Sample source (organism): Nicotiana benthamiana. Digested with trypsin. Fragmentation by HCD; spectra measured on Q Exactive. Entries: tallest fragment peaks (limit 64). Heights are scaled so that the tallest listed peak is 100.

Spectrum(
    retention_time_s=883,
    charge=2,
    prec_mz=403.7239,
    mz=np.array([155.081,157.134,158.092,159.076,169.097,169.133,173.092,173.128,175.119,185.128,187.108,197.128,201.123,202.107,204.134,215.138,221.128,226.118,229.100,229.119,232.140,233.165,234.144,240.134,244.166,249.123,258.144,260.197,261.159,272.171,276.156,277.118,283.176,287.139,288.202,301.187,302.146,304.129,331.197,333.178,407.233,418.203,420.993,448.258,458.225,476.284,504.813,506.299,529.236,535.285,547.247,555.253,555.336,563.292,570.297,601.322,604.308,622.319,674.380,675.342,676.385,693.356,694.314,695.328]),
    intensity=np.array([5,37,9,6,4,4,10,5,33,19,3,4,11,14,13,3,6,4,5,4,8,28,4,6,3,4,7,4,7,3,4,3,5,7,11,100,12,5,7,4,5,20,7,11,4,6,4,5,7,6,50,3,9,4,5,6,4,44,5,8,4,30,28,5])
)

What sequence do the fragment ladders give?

Charge 2+ and m/z 403.7239 put the neutral mass of the precursor at 805.433 Da.

Series: y; read from: C-terminus; start: water plus a proton (19.018):
y2 204.134: +185.116 = a mass that would fit G + K
y3 301.187: +97.053 = P
y4 448.258: +147.071 = F
y5 535.285: +87.027 = S
y6 622.319: +87.034 = S
y7 693.356: +71.037 = A
Delta mass, final y ion to intact peptide (MH+): 113.08 = L/I

Result: LASSFP{185.116}, incomplete where a mass is shown. Read L as L or I.

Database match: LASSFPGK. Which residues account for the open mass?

- GK: calculated 185.116, observed 185.116
Peptide mass: 805.433 Da (calculated).

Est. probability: 0.99
Assigned peaks:
mz,ion
204.134,y2
301.187,y3
448.258,y4
535.285,y5
622.319,y6
693.356,y7
185.128,b2
187.108,y2-NH3
283.176,y3-H2O
604.308,y6-H2O
675.342,y7-H2O
157.134,a2
244.166,a3